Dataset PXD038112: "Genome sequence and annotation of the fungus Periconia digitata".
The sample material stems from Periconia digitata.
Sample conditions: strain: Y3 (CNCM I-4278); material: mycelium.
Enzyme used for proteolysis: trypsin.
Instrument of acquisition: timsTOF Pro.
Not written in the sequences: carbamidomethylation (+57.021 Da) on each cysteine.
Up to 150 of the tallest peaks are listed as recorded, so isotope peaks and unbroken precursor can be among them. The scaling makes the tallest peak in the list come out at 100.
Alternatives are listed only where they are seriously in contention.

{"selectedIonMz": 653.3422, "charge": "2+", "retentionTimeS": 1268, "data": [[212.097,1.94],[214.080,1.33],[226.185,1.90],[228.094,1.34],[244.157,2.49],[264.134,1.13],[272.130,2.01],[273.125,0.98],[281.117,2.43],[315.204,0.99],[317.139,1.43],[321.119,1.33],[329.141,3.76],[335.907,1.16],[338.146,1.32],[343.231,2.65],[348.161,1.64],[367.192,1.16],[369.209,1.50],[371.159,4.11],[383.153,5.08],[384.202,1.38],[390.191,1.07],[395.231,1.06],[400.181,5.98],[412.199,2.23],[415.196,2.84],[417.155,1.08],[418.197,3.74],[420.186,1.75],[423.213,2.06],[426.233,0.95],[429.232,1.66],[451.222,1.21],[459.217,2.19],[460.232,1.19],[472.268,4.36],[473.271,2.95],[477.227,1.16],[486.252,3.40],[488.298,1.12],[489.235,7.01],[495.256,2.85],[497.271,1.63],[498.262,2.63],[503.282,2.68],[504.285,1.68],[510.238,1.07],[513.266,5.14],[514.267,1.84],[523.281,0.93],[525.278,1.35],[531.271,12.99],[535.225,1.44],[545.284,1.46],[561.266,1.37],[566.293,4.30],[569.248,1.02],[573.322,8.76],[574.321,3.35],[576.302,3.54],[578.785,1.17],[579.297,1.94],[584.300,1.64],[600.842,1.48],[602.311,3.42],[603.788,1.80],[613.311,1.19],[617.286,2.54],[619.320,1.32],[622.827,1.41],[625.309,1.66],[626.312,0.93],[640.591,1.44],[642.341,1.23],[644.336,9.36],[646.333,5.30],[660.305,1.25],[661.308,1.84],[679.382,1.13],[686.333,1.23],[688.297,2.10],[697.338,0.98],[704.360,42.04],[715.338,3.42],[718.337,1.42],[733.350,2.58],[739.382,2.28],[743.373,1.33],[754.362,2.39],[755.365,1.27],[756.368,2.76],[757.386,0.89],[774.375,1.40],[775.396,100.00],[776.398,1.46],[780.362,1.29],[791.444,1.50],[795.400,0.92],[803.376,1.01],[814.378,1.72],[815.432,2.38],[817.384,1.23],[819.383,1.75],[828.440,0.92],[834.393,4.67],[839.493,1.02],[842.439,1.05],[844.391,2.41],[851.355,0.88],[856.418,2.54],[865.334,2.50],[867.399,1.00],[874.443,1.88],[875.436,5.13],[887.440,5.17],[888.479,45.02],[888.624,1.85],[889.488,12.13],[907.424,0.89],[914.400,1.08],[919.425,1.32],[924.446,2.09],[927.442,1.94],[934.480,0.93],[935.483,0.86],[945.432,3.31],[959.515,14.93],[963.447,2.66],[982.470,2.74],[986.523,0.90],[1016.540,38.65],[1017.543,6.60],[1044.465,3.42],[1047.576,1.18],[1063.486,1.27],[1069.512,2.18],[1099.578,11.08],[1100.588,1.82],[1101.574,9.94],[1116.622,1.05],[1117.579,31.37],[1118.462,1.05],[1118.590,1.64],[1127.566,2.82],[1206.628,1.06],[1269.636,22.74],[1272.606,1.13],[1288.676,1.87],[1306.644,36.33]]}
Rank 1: TSTGAIAMTEVPK
Est. probability: 99%
Modifications: none; Chemical formula: C55H96N14O20S; Calculated monoisotopic mass: 1304.6646 Da; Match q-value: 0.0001; Protein match: Dihydrolipoyl dehydrogenase (PDIGIT_LOCUS8031, A0A9W4XRK9); Neutral mass: 1304.670 Da; Termini: one end was not made by the enzyme; Order not fixed by the main ion series: T1-S2, V11-K13
Peaks accounted for: 343.231 y3+ +VPK, 472.268 y4+ +E, 573.322 y5+ +T, 704.360 y6+ +M, 775.396 y7+ +A, 888.479 y8+ +I, 959.515 y9+ +A, 1016.540 y10+ +G, 1117.579 y11+ +T, 418.197 b5+, 531.271 b6+ +I, 602.311 b7+ +A, 733.350 b8+ +M, 834.393 b9+ +T, 963.447 b10+ +E, 757.386 y7-H2O+, 1099.578 y11-H2O+, 329.141 b4-H2O+, 400.181 b5-H2O+, 513.266 b6-H2O+, 584.300 b7-H2O+, 715.338 b8-H2O+, 945.432 b10-H2O+, 503.282 a6+, 644.336 parent-H2O++, 504.285 a6+ 13C, 514.267 b6-H2O+ 13C, 574.321 y5+ 13C, 776.398 y7+ 13C, 889.488 y8+ 13C, 1017.543 y10+ 13C, 1100.588 y11-H2O+ 13C, 1118.590 y11+ 13C